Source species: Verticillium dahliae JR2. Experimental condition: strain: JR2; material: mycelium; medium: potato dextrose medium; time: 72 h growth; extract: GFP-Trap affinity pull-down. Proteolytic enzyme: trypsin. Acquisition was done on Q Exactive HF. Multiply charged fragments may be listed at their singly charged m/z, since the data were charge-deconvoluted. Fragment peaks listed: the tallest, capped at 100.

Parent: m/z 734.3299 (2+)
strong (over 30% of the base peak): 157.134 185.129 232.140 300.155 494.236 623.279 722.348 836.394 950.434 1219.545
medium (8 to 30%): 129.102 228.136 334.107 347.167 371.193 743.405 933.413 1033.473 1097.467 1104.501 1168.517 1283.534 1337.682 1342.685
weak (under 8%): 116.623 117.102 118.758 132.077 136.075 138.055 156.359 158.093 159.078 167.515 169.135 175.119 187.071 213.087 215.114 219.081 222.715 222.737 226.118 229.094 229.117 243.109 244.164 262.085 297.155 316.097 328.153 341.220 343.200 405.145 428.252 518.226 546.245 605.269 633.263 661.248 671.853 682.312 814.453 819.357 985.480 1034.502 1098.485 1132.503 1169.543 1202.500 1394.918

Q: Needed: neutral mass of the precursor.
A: 1466.645 Da, from (m/z − 1.00728) × 2.

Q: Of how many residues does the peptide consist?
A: Its length is 13 residues.

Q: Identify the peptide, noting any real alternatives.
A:
1. AIDAM[Oxidation]NNVEFDGR (99%)

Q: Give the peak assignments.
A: 232.140 (y2); 157.134 (a2); 950.434 (y8); 623.279 (y5); 494.236 (y4); 300.155 (b3); 836.394 (y7); 722.348 (y6); 185.129 (b2); 347.167 (y3); 1283.534 (y11); 1033.473 (y9-CH4SO); 1104.501 (y10-CH4SO); 371.193 (b4); 1097.467 (y9); 334.107 (DAM[Oxidation] internal); 933.413 (y8-NH3); 175.119 (y1); 605.269 (y5-H2O); 187.071 (DA internal); 229.117 (ID internal); 262.085 (M[Oxidation]N internal); 215.114 (y2-NH3); 158.093 (y1-NH3); 219.081 (AM[Oxidation] internal); 633.263 (y11-H2O^2+); 518.226 (b5); 343.200 (a4); 819.357 (y7-NH3); 159.078 (DA-CO internal); 229.094 (NN internal); 682.312 (b7-CH4SO)

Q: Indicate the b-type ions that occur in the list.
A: b2, b3, b4 and b5.

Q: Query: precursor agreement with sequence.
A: The deviation from the calculated m/z of 734.3303 is -0.5 ppm.

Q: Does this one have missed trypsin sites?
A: Zero.